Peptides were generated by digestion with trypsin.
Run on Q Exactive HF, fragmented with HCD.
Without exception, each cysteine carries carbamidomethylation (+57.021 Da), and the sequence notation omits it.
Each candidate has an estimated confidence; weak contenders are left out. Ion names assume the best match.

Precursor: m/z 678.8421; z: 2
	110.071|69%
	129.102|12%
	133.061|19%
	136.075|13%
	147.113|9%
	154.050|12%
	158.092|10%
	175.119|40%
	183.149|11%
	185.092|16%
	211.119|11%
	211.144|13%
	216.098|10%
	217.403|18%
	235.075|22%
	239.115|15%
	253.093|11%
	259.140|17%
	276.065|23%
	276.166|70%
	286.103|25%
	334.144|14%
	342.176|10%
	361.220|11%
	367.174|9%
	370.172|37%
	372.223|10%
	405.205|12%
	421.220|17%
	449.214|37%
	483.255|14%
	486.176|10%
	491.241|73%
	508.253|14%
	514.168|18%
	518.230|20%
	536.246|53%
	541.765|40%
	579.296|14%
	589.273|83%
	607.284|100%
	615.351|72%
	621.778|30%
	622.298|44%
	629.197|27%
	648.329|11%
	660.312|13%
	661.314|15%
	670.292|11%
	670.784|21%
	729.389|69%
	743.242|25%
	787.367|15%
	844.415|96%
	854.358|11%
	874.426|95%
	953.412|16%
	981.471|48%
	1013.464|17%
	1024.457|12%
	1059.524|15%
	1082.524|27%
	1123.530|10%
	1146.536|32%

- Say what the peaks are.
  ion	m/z
y1 +R	175.119
y3 +VS	361.220
y6 +TAD	648.329
y8 +PE	874.426
y11 +SGQ	1146.536
y12^2 +P	622.298
b2 +IP	211.144
b5 +SGQ	483.255
y1-NH3	158.092
a2	183.149

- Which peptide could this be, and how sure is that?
  IPSGQPETADVSR (secure)

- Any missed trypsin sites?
  Count: 0.

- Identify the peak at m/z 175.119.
  It is y1 at m/z 175.119: the last residue (R), charge 1+.

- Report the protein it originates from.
  Exopolyphosphatase PRUNE1 (PRUNE1, Q86TP1), residues 368 to 380.

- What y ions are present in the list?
  y1, y3, y6, y8, y11 and y12.